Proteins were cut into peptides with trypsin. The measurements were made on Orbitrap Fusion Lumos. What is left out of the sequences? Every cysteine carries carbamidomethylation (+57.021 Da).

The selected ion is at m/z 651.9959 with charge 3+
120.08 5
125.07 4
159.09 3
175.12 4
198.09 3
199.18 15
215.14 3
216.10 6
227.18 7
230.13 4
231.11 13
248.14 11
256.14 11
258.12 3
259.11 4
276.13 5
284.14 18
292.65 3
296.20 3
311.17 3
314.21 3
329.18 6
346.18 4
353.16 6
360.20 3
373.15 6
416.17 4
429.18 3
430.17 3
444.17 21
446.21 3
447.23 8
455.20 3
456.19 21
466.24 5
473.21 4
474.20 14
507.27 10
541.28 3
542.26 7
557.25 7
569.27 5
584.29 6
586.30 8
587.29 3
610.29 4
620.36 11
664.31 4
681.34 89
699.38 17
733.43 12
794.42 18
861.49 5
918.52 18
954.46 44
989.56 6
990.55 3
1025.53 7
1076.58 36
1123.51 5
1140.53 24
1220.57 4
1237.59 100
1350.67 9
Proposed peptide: QFNTLIPWCLPHTGNR
Match confidence: 99%
Elemental formula: C88H132N26O23S; Calculated monoisotopic mass: 1952.9679 Da; Share of listed intensity explained: 70%; Cleavages seen: 11 of 15; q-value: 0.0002; Observed mass: 1952.966 Da; Residues whose order the peaks leave open: Q1-F2, N3-L5, G14-N15
Peaks accounted for: {"imm F": 120.08, "imm W": 159.09, "y(1)": 175.12, "NT-18 internal": 198.09, "LI-28 internal": 199.18, "TL internal": 215.14, "NT internal": 216.10, "LI internal": 227.18, "a(2)": 248.14, "b(2)-18": 258.12, "b(2)-17": 259.11, "b(2)": 276.13, "y(5)-17^2": 284.14, "y(5)^2": 292.65, "NTL-18 internal": 311.17, "NTL internal": 329.18, "y(3)": 346.18, "b(3)-17": 373.15, "PWC internal": 444.17, "y(4)": 447.23, "b(4)-18": 473.21, "b(4)-17": 474.20, "IPWC internal": 557.25, "y(5)": 584.29, "b(5)-18": 586.30, "y(10)-18^2": 610.29, "y(6)-17": 664.31, "y(6)": 681.34, "b(6)-18": 699.38, "y(7)": 794.42, "y(8)": 954.46, "y(9)-17": 1123.51, "y(9)": 1140.53, "y(10)-17": 1220.57, "y(10)": 1237.59, "y(11)": 1350.67}